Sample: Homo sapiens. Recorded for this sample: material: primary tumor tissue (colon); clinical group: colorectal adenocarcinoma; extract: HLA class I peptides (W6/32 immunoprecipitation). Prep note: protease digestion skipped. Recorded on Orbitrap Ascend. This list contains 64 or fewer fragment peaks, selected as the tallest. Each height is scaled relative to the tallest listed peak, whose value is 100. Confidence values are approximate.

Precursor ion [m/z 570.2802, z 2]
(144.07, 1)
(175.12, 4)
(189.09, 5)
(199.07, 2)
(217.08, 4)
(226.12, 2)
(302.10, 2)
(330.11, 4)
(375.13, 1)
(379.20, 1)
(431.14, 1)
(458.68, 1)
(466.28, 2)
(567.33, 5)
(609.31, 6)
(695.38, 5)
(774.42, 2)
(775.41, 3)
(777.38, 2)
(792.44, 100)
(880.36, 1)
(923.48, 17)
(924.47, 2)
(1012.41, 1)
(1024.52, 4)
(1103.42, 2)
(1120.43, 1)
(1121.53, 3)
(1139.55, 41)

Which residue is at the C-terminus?
It is arginine (R).

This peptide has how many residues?
Peptide length = 9 residues.

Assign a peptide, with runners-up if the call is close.
* DTMPQTYKR: 0.99

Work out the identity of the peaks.
792.44 is y_6, 1139.55 is prec, 923.48 is y_7, 189.09 is a_2, 695.38 is y_5, 567.33 is y_4, 1024.52 is y_8, 217.08 is b_2, 330.11 is b_3-H2O, 175.12 is y_1, 775.41 is y_6-NH3, 199.07 is b_2-H2O, 226.12 is int PQ, 774.42 is y_6-H2O, 466.28 is y_3

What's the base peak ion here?
Identity of m/z 792.44: y_6 - the last 6 residues (PQTYKR), charge 1+.

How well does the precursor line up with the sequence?
Theory gives m/z 570.2793; the error is then +1.5 ppm.

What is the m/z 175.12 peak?
The signal at m/z 175.12 corresponds to y_1, namely the last residue (R), charge 1+.

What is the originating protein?
H2.0-like homeobox protein (HLX, Q14774), residues 266 to 274.